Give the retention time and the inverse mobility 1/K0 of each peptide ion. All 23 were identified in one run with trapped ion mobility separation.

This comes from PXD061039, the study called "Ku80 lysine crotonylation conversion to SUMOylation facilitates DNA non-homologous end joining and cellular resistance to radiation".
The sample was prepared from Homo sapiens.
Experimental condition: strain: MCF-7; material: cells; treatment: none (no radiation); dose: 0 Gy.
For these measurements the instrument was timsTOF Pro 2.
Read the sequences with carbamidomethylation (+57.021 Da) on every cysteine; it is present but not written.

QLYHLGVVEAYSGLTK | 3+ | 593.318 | 40.9 min | 0.905
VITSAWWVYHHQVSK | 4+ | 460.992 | 32.3 min | 0.814
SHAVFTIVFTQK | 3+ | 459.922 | 40.2 min | 0.776
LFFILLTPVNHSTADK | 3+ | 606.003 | 55.0 min | 0.884
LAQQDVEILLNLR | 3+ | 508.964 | 57.7 min | 0.821
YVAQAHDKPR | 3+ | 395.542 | 9.6 min | 0.735
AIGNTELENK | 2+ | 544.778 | 17.1 min | 0.881
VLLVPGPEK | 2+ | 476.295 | 33.2 min | 0.814
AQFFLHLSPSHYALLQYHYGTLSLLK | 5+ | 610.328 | 52.1 min | 0.969
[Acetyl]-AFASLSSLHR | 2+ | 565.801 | 22.2 min | 0.904
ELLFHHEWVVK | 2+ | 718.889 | 34.8 min | 1.028
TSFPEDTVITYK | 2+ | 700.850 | 36.9 min | 0.982
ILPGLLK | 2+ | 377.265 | 35.0 min | 0.764
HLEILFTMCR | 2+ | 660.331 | 43.7 min | 0.969
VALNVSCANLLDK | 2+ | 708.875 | 39.8 min | 1.002
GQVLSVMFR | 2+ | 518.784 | 42.3 min | 0.852
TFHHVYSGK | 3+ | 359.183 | 10.5 min | 0.731
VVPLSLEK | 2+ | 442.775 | 27.3 min | 0.801
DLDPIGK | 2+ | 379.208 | 29.1 min | 0.793
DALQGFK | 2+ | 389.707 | 25.4 min | 0.730
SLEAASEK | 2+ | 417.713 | 11.2 min | 0.771
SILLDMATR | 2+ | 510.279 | 36.1 min | 0.853
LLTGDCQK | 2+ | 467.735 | 14.0 min | 0.809